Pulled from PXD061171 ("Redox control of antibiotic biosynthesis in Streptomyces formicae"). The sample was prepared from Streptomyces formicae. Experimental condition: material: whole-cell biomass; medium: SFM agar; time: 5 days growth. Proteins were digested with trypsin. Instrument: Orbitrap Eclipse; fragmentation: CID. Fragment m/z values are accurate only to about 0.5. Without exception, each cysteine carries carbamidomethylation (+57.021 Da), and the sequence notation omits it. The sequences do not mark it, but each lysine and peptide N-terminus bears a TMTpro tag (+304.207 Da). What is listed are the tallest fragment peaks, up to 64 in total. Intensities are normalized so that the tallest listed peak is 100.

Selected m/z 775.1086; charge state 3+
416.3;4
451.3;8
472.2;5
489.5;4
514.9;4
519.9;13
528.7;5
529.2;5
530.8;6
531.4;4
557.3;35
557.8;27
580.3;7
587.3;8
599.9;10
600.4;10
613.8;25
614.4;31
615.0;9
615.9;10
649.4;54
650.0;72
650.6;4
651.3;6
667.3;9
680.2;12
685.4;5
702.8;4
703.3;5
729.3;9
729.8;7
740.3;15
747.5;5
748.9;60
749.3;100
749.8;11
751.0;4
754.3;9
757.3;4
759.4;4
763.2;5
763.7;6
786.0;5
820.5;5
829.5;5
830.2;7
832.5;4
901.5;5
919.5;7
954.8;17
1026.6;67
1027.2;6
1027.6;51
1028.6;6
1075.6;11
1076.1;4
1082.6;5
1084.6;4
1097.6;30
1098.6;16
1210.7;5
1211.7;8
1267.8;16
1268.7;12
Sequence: LAPVFSHGLAPAEVVDAAVR
Posterior probability: 99%
Error: +0.8 ppm; Intensity explained: 36%; Bond coverage: 12 of 19; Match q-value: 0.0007; Protein: Methyltransferase domain-containing protein (KY5_6798, A0A291QJY1); Taxon: Streptomyces formicae; Order not shown by the fragments: L1-A2, P3-V4, P11-E13, A17-V19
Explained peaks: 416.3 -> y4, 489.5 -> b2, 531.4 -> y5, 557.3 -> b8(2+), 613.8 -> b9(2+), 649.4 -> b10(2+), 685.4 -> b4, 702.8 -> y14(2+), 729.3 -> y7, 832.5 -> b5, 901.5 -> b6-H2O, 919.5 -> b6, 954.8 -> b16(2+), 1026.6 -> y10, 1075.6 -> b19(2+), 1097.6 -> y11, 1098.6 -> y11 iso1, 1210.7 -> y12, 1267.8 -> y13, 1268.7 -> y13 iso1